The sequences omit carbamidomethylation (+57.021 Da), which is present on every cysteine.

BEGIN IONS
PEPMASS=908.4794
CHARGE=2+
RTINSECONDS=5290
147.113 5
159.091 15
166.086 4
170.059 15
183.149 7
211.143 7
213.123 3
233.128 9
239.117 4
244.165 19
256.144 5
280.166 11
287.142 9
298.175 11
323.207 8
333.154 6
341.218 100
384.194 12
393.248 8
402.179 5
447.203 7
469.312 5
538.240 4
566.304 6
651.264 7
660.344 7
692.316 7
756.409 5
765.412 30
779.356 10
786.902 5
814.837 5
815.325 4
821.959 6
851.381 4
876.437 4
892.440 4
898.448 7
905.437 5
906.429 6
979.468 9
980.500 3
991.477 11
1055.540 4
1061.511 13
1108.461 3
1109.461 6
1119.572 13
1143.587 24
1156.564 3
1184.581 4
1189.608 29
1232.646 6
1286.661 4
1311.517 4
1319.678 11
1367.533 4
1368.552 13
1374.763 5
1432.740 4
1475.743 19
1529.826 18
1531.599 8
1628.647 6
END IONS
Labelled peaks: [(147.113, "y1"), (183.149, "int(LP-CO)"), (211.143, "int(LP)"), (244.165, "y2"), (280.166, "int(PLS-H2O)"), (287.142, "b2"), (298.175, "int(PLS)"), (323.207, "y3-H2O"), (341.218, "y3"), (384.194, "b3"), (469.312, "y4"), (566.304, "b5-H2O"), (660.344, "y11^2"), (756.409, "y13-H2O^2"), (765.412, "y13^2"), (786.902, "b13^2"), (821.959, "y14^2"), (876.437, "y7"), (991.477, "y8"), (1055.540, "b9"), (1119.572, "y9"), (1184.581, "b10"), (1232.646, "y10"), (1319.678, "y11"), (1475.743, "b12"), (1529.826, "y13")]
Putative peptide: [Acetyl]-MLPLSIKDDEYKPPK, secure, 99%
Molecular formula: C83H134N18O25S | Calculated monoisotopic mass: 1814.9488 Da | Mass error: -2.5 ppm | Backbone bonds with an ion: 14 of 14 | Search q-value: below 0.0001 | Protein match: Zinc transporter 7 (SLC30A7, Q8NEW0) | Protein's organism: Homo sapiens | Neutral mass: 1814.944 Da

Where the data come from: Biological source: Homo sapiens. Label-free quantitative proteomics of organelle (mitochondria)-enriched fractions of retinal pigment epithelium from human donor eyes, comparing donors without AMD (Minnesota Grading System stage 1) with donors with early AMD (stage 2). The aim is to find dysregulation of the RPE mitochondrial proteome during the transition from healthy aging to early AMD. Digestion protease: trypsin. Instrument: Orbitrap Fusion Lumos.